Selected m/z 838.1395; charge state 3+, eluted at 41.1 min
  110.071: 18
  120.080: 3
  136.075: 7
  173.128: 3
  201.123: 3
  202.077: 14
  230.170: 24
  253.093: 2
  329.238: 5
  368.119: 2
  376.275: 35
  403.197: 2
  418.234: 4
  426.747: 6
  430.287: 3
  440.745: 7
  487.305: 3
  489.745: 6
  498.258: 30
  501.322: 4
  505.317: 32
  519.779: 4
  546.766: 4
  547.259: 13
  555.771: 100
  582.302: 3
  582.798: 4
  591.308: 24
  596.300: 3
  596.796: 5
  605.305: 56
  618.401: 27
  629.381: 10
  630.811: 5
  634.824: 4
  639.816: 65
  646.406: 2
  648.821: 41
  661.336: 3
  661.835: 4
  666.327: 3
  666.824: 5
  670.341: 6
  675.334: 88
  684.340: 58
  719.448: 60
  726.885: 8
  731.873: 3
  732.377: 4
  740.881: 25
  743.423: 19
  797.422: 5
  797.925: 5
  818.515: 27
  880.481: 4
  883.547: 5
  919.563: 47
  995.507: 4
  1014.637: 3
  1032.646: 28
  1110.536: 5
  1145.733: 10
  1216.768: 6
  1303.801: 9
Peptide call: [+229.1629]-VTAQNHDDVSALLTVTLEK[+229.1629]
Match confidence: 0.99
Chemical formula: C104[13C]8H188N26[15N]2O36
Precursor error: +0.7 ppm
Share of listed intensity explained: 89%
Cleavages seen: 18 of 18
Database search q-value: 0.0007
Precursor neutral mass: 2511.397 Da
Interpreted peaks:
  110.071: 18 = immonium H
  120.080: 3 = unassigned
  136.075: 7 = unassigned
  173.128: 3 = internal-TV-CO
  201.123: 3 = internal-TV
  202.077: 14 = unassigned
  230.170: 24 = cleaved tag
  253.093: 2 = internal-HD
  329.238: 5 = b1
  368.119: 2 = internal-HDD
  376.275: 35 = y1
  403.197: 2 = unassigned
  418.234: 4 = unassigned
  426.747: 6 = unassigned
  430.287: 3 = b2
  440.745: 7 = b6²⁺
  487.305: 3 = y2-H2O
  489.745: 6 = b7-NH3²⁺
  498.258: 30 = b7²⁺
  501.322: 4 = b3
  505.317: 32 = y2
  519.779: 4 = unassigned
  546.766: 4 = b8-H2O²⁺
  547.259: 13 = b8-NH3²⁺
  555.771: 100 = b8²⁺
  582.302: 3 = unassigned
  582.798: 4 = unassigned
  591.308: 24 = unassigned
  596.300: 3 = b9-H2O²⁺
  596.796: 5 = b9-NH3²⁺
  605.305: 56 = b9²⁺
  618.401: 27 = y3
  629.381: 10 = b4
  630.811: 5 = unassigned
  634.824: 4 = unassigned
  639.816: 65 = b10-H2O²⁺
  646.406: 2 = unassigned
  648.821: 41 = b10²⁺
  661.336: 3 = unassigned
  661.835: 4 = unassigned
  666.327: 3 = unassigned
  666.824: 5 = unassigned
  670.341: 6 = unassigned
  675.334: 88 = b11-H2O²⁺
  684.340: 58 = b11²⁺
  719.448: 60 = y4
  726.885: 8 = unassigned
  731.873: 3 = b12-H2O²⁺
  732.377: 4 = b12-H2O²⁺ iso1
  740.881: 25 = b12²⁺
  743.423: 19 = b5
  797.422: 5 = b13²⁺
  797.925: 5 = b13²⁺ iso1
  818.515: 27 = y5
  880.481: 4 = b6
  883.547: 5 = unassigned
  919.563: 47 = y6
  995.507: 4 = b7
  1014.637: 3 = y7-H2O
  1032.646: 28 = y7
  1110.536: 5 = b8
  1145.733: 10 = y8
  1216.768: 6 = y9
  1303.801: 9 = y10

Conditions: Source species: Chryseobacterium sp. P567. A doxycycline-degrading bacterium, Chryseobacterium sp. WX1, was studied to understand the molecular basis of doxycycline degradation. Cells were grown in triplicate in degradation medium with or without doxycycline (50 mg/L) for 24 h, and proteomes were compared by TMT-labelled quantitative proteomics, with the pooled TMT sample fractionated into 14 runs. The sample was digested using trypsin. Instrument = Orbitrap Exploris 480; fragmentation = HCD.